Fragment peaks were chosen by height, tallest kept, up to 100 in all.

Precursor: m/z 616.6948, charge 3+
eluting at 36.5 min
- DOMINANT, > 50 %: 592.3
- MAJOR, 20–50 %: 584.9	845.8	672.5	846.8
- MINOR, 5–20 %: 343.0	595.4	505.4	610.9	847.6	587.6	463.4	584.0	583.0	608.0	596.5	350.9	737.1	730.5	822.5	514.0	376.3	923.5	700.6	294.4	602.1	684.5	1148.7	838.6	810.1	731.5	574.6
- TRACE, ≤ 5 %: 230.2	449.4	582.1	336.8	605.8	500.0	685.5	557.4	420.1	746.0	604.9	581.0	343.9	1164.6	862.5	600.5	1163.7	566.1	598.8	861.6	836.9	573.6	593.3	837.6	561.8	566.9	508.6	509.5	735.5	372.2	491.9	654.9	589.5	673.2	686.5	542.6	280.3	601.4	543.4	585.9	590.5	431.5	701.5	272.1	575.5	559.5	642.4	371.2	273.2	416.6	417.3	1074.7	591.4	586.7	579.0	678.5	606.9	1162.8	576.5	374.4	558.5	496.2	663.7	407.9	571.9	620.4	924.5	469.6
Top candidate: (tmt)-K(tmt)LPQTSDDEK(tmt) - 99%
Modifications: a TMT 6/10/11-plex tag on the N-terminus, a TMT 6/10/11-plex tag on K1 and a TMT 6/10/11-plex tag on K10
Monoisotopic mass: 1847.0609 Da
Precursor error: +0.9 ppm
Intensity explained: 22%
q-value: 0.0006
Taxon: Homo sapiens
Residues the ladder does not order: P3-Q4
Fragment ions: 376.3 (y_1), 505.4 (y_2), 735.5 (y_4), 822.5 (y_5), 923.5 (y_6), 1148.7 (y_8), 587.6 (b_1), 700.6 (b_2), 350.9 (b_2^2), 463.4 (b_4^2), 514.0 (b_5^2), 557.4 (b_6^2), 672.5 (b_8^2), 737.1 (b_9^2), 610.9 (parent-H2O^3), 701.5 (b_2 iso1), 924.5 (y_6 iso1)

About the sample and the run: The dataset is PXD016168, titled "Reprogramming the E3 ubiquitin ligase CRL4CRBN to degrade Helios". The sample comes from Homo sapiens. Sample conditions: run type: fraction series; strain: Jurkat; material: cells; health: T-cell acute lymphoblastic leukemia cell line; time: 4 hours; tmt channels: vehicle (DMSO) x3, ALV1 1 µM, ALV2 1 µM; fraction: 20. Proteins were digested with trypsin. Instrument: Orbitrap Fusion Lumos (fragmentation by CID). MS2 resolution: low (0.5 m/z tolerance).